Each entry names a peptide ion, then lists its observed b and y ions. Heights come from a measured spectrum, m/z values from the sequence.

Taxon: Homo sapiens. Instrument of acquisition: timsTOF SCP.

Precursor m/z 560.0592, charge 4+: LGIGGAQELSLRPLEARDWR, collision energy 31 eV
352.185 <630> y5^2+
361.198 <999> y2
469.277 <453> b6
473.249 <146> y7^2+
476.225 <69> y3
597.336 <423> b7
599.826 <484> y9^2+
632.326 <515> y4
699.884 <161> y11^2+
703.363 <507> y5
703.412 <430> b14^2+
756.426 <484> y12^2+
820.947 <392> y13^2+
884.976 <476> y14^2+
977.516 <338> y17^2+
1042.543 <384> y8

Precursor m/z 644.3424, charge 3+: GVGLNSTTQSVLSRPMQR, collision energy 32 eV
537.298 <949> y9^2+
687.372 <649> y5
702.375 <659> y12^2+
745.891 <470> y13^2+
802.912 <999> y14^2+
878.954 <559> b17^2+
887.965 <460> y16^2+

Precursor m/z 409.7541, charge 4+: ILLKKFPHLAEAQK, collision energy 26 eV
346.208 <494> y3
398.719 <999> y7^2+
520.780 <646> y9^2+
546.288 <694> y5
584.827 <576> y10^2+
648.875 <928> y11^2+
659.372 <482> y6
893.484 <106> y8

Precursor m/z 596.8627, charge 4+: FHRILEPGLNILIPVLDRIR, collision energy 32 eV
334.206 <591> b5^2+
398.727 <537> b6^2+
434.772 <951> y7^2+
441.236 <428> b3
444.304 <897> y3
447.253 <143> b7^2+
475.764 <442> b8^2+
491.314 <564> y8^2+
547.856 <700> y9^2+
554.320 <177> b4
589.327 <129> b10^2+
604.398 <455> y10^2+
661.419 <306> y11^2+
667.404 <659> b5
672.415 <265> y5
746.472 <292> y13^2+
794.998 <523> y14^2+
796.446 <999> b6
859.520 <326> y15^2+
868.536 <401> y7
950.521 <251> b8

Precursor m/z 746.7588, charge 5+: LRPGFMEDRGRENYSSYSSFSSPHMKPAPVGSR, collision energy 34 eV
471.763 <979> y9^2+
515.294 <999> y5
586.331 <87> y6
588.819 <699> y11^2+
683.383 <931> y7
702.376 <262> b6
811.478 <291> y8
831.418 <271> b7
942.519 <659> y9

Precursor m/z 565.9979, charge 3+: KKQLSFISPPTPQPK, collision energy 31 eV
244.166 <175> y2
257.197 <163> b2
334.192 <232> y6^2+
372.224 <110> y3
382.719 <745> y7^2+
385.256 <147> b3
423.266 <216> b7^2+
426.235 <470> y8^2+
466.782 <172> b8^2+
469.277 <689> y4
482.777 <238> y9^2+
498.340 <241> b4
515.308 <185> b9^2+
570.325 <329> y5
585.372 <207> b5
614.358 <60> b11^2+
656.369 <147> y12^2+
667.377 <999> y6
720.398 <166> y13^2+
726.914 <229> b13^2+
732.440 <439> b6
764.430 <354> y7
775.440 <225> b14^2+
784.446 <254> y14^2+
845.524 <188> b7
851.462 <320> y8
932.556 <128> b8
964.546 <257> y9